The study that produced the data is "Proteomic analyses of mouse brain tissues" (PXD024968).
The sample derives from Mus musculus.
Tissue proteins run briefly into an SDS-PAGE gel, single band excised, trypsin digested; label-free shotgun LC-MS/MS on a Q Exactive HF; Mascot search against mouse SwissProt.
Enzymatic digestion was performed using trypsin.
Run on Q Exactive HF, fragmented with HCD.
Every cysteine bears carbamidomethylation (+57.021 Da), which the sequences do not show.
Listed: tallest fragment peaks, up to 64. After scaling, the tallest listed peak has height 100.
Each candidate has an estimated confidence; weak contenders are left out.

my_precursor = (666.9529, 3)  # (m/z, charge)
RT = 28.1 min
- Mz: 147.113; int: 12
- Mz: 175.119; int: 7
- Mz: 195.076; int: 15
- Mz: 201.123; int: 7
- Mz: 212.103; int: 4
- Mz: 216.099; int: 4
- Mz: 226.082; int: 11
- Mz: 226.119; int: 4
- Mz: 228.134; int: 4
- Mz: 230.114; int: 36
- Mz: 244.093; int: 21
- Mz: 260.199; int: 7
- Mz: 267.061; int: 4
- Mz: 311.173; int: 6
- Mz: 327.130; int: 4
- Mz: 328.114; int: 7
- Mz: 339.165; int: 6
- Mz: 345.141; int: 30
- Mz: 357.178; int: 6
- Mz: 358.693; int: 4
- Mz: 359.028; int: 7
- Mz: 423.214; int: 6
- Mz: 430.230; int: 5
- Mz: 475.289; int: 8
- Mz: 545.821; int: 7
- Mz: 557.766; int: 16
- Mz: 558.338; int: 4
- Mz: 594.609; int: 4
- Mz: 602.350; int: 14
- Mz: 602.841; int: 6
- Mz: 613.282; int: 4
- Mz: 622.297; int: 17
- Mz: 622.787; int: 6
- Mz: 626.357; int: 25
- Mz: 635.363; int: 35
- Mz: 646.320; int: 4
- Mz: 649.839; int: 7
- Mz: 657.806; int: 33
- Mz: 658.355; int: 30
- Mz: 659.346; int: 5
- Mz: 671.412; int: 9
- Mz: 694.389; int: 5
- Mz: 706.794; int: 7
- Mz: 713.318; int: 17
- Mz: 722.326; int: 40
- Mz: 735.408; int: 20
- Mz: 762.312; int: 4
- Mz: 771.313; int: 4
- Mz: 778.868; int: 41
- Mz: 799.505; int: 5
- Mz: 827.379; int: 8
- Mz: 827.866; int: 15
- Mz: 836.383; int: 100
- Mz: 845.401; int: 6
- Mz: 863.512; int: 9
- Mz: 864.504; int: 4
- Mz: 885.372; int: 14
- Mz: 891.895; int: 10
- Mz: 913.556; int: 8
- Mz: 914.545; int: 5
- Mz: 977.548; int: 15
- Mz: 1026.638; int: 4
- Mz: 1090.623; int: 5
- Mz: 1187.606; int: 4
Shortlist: {"TQDIEAEAS(+79.97)EERQQER": "good"}
PTMs: phosphorylation on S9; Elemental formula: C75H124N25O37P; Theoretical neutral mass: 1997.8328 Da; Mass error: +2.1 ppm; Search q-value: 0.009; Precursor neutral mass: 1997.837 Da
Identified fragments: {"y1": 175.119, "y5^2": 358.693, "y6^2": 423.214, "y11^2": 706.794, "y12^2": 771.313, "y13^2": 827.866, "y14^2": 885.372, "b2": 230.114, "b3": 345.141, "y9-H3PO4^2": 557.766, "y11-H3PO4^2": 657.806, "y12-H3PO4^2": 722.326, "y12-H2O^2": 762.312, "y13-H3PO4^2": 778.868, "y14-H3PO4^2": 836.383, "b2-H2O": 212.103, "b3-H2O": 327.130, "b3-NH3": 328.114, "int(QD-CO)": 216.099, "int(QD)": 244.093, "int(QDI)": 357.178}